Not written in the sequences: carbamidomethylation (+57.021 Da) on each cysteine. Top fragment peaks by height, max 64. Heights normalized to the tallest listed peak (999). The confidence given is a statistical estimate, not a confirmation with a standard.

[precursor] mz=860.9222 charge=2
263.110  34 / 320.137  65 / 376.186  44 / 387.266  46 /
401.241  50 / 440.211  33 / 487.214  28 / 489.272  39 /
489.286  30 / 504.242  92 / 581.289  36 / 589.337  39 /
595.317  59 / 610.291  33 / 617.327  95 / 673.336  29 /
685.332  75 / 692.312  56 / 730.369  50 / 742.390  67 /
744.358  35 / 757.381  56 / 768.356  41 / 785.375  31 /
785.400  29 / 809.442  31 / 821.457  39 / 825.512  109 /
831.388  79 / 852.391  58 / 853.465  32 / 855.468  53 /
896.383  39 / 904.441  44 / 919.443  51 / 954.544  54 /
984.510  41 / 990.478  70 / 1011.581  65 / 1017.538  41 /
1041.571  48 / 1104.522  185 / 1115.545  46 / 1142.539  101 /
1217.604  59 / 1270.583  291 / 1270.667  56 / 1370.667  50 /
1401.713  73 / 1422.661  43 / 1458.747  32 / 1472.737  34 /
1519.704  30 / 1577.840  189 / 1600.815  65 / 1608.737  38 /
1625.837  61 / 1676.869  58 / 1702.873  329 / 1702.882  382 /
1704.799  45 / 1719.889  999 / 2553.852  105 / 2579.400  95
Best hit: FDLQINASDEVSINR
Confidence: strong, 90%
Lower-ranked matches: none
Mods: none; Elemental formula: C73H117N21O27; Error: -7.5 ppm; Share of listed intensity explained: 14%; Bonds covered: 7 of 14; Measured neutral mass: 1719.830 Da; Residues whose order the peaks leave open: F1-D2, S8-V11, S12-R15
Fragment ions: 489.27 -> y4; 919.44 -> y8; 990.48 -> y9; 1104.52 -> y10; 1217.60 -> y11; 673.34 -> y12++; 1458.75 -> y13; 376.19 -> b3; 504.24 -> b4; 617.33 -> b5; 487.21 -> b4-NH3; 785.38 -> b7-NH3

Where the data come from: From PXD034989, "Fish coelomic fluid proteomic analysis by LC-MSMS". Proteins were digested with trypsin. Acquired on timsTOF Pro.